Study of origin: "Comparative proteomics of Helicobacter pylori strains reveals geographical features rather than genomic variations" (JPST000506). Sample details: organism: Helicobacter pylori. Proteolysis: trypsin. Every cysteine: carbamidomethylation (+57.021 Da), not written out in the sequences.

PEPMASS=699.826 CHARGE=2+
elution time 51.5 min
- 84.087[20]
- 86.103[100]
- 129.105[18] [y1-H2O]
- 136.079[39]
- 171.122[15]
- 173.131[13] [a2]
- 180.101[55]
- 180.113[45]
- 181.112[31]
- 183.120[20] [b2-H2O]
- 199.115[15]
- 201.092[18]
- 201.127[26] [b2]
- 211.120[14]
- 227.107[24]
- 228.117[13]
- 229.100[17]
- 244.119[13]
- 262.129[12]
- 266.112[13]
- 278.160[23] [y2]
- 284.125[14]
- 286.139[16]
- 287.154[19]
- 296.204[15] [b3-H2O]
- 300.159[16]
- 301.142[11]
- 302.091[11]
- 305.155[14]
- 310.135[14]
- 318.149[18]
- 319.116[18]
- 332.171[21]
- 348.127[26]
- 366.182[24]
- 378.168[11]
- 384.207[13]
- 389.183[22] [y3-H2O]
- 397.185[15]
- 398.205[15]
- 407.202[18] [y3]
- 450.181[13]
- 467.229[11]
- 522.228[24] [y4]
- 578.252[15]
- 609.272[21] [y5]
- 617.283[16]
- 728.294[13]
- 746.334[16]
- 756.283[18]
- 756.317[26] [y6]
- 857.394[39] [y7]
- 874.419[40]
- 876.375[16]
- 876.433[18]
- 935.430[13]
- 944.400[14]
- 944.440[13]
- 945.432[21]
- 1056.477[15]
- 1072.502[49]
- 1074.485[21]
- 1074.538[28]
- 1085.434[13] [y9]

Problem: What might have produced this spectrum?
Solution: ISLNNTFSDEMK (confidence 0.99)